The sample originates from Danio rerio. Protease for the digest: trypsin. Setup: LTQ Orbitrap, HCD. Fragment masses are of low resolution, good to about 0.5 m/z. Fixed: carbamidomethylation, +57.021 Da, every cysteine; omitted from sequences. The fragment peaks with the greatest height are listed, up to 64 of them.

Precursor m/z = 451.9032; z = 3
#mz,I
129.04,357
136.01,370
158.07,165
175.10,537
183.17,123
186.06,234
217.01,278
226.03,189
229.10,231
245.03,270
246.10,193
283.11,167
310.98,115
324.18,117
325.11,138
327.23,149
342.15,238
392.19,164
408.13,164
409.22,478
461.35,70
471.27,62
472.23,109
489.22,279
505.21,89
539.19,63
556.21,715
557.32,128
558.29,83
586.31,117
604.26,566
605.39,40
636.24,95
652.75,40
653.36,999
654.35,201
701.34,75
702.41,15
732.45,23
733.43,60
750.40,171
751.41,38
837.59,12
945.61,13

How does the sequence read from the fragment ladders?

The precursor, m/z 451.9032 with charge state 3+, has neutral mass 1352.688 Da.

The y series is read from the C-terminus and starts from water plus a proton (19.018):
y1 175.10: +156.08 = R
y2 246.10: +71.00 = A
y3 409.22: +163.12 = Y
y4 556.21: +146.99 = F
y5 653.36: +97.15 = P
y6 750.40: +97.04 = P
Gap between the last y ion and the whole peptide (MH+): 603.30 = a gap, left open

b ladder from the N-terminus, baseline proton = 1.007:
b(n) 342.15: +341.14 = a gap, left open
b(n) 489.22: +147.07 = F
b(n) 604.26: +115.04 = D
b(n) 701.34: +97.08 = P

These steps get as far as {341.14}FDPPFYAR, leaving the gaps open.

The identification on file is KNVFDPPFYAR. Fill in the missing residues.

341.14 = KNV (calculated 341.206)
Calculated mass 1352.688 Da; observed 1352.688 Da.

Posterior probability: 0.99
Matched peaks: 653.36 y5, 556.21 y4, 604.26 b5, 175.10 y1, 409.22 y3, 136.01 immonium Y, 489.22 b4, 245.03 b4^2, 342.15 b3, 229.10 y2-17, 654.35 y5 iso1, 246.10 y2, 226.03 b2-17, 750.40 y6, 158.07 y1-17, 392.19 y3-17, 327.23 y5^2, 325.11 b3-17, 557.32 y4 iso1, 324.18 b3-18, 472.23 b4-17, 636.24 y5-17, 701.34 b6, 461.35 a4, 539.19 y4-17, 471.27 b4-18, 733.43 y6-17, 605.39 b5 iso1, 751.41 y6 iso1, 702.41 b6 iso1